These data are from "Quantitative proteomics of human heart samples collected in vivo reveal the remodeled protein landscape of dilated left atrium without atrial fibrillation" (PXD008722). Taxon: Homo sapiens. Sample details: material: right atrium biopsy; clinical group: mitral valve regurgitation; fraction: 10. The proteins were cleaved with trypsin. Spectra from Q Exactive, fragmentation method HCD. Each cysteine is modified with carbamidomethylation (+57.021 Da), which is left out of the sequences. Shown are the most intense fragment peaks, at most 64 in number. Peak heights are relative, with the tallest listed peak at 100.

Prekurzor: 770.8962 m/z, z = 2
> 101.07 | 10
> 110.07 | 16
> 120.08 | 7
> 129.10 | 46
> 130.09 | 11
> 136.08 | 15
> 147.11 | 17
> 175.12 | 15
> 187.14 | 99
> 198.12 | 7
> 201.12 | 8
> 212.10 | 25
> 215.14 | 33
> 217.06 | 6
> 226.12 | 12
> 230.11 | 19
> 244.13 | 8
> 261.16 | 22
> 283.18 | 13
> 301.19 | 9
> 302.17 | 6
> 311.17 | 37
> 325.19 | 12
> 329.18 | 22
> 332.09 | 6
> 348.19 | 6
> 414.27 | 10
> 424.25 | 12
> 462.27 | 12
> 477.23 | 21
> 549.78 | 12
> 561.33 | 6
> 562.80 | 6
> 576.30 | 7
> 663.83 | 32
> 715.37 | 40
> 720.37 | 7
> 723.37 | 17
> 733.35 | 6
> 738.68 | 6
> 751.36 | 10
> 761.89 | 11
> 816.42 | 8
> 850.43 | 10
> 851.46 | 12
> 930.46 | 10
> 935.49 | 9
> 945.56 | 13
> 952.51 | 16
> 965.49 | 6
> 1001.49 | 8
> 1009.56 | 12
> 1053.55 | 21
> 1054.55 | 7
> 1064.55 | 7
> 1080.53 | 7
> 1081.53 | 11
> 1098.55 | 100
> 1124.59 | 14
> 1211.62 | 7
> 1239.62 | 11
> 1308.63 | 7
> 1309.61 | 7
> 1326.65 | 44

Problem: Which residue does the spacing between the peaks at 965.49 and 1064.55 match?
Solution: The two peaks differ by 99.06; this matches valine (V), residue mass 99.07.

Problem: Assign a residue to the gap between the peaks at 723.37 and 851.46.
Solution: The residue matching the gap of 128.09 is lysine (K), residue mass 128.09.

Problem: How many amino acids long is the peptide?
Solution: The peptide is 14 residues long.

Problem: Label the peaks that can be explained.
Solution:
mz,ion
147.11,y1
261.16,y2
477.23,y4
576.30,y5
723.37,y6
851.46,y7
952.51,y8
1053.55,y9
1124.59,y10
562.80,y10^2
1239.62,y11
1326.65,y12
663.83,y12^2
720.37,y13^2
215.14,b2
302.17,b3
965.49,b9
1064.55,b10
129.10,y1-H2O
130.09,y1-NH3
244.13,y2-NH3
935.49,y8-NH3
1308.63,y12-H2O
1309.61,y12-NH3
187.14,a2
761.89,precursor-H2O^2
201.12,internal-LS
462.27,internal-KFVS
120.08,imm. F

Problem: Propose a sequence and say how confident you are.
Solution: TLSDATTKFVSENK - very high

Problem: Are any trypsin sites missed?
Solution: 1 missed, following K8.

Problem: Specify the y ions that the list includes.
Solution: y1, y2, y4, y5, y6, y7, y8, y9, y10, y11, y12 and y13.